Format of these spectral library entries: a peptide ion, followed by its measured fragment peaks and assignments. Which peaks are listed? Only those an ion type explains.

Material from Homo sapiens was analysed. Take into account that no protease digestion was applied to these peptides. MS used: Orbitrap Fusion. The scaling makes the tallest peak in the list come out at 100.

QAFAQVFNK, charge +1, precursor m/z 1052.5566
347.172 = 100 b3; 401.183 = 74 b4-NH3;
408.225 = 50 y3; 529.242 = 36 b5-NH3;
528.258 = 32 b5-H2O; 418.208 = 32 b4;
628.310 = 29 b6-NH3; 1035.525 = 24 precursor-NH3;
706.386 = 23 y6; 507.294 = 23 y4;
627.329 = 21 b6-H2O; 446.241 = 20 FAQV internal;
200.103 = 17 b2; 261.155 = 12 y2
Chance of being right: 0.99

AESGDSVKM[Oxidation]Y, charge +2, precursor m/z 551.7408
173.092 = 100 a2; 201.087 = 54 b2;
838.395 = 53 y8-CH4SO; 457.212 = 49 y3;
902.393 = 48 y8; 329.116 = 28 y2;
102.055 = 24 E immonium; 393.214 = 24 y3-CH4SO;
643.312 = 17 y5; 265.119 = 15 y2-CH4SO;
815.362 = 14 y7; 260.088 = 13 SGD internal;
136.076 = 13 Y immonium; 347.120 = 12 SGDS internal;
556.280 = 12 y4; 751.362 = 10 y7-CH4SO;
758.339 = 9 y6; 182.082 = 7 y1;
694.342 = 7 y6-CH4SO; 579.314 = 7 y5-CH4SO;
228.171 = 7 VK internal; 145.061 = 6 SG internal;
242.078 = 6 SGD-H2O internal; 884.388 = 5 y8-H2O
Chance of being right: 0.99

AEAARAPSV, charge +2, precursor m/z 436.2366
671.386 = 100 y7; 173.092 = 37 a2;
600.348 = 19 y6; 201.087 = 18 b2;
102.055 = 15 E immonium; 302.172 = 14 y3;
299.183 = 12 AAR internal; 499.264 = 9 b5;
800.427 = 8 y8; 481.252 = 6 b5-H2O;
370.221 = 6 AARA internal; 542.306 = 4 a6;
529.310 = 4 y5; 653.374 = 4 y7-H2O;
118.086 = 4 y1; 570.300 = 3 b6;
782.418 = 3 y8-H2O; 185.092 = 3 PS internal;
754.385 = 3 b8; 373.208 = 3 y4;
726.390 = 3 a8; 169.098 = 2 AP internal;
205.119 = 2 y2
Chance of being right: 0.99

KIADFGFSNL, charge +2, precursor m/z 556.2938
120.081 = 100 F immonium; 632.342 = 76 b6;
779.413 = 49 b7; 751.417 = 34 a7;
205.098 = 32 FG internal; 428.252 = 22 b4;
229.119 = 21 y2-NH3; 980.483 = 15 b9;
132.102 = 15 y1; 848.435 = 11 b8-H2O;
604.349 = 11 a6; 866.442 = 9 b8;
614.332 = 9 b6-H2O; 391.161 = 9 ADFG internal;
202.083 = 8 SN internal; 761.404 = 8 b7-H2O;
313.223 = 7 b3; 177.103 = 7 FG-CO internal
Chance of being right: 0.99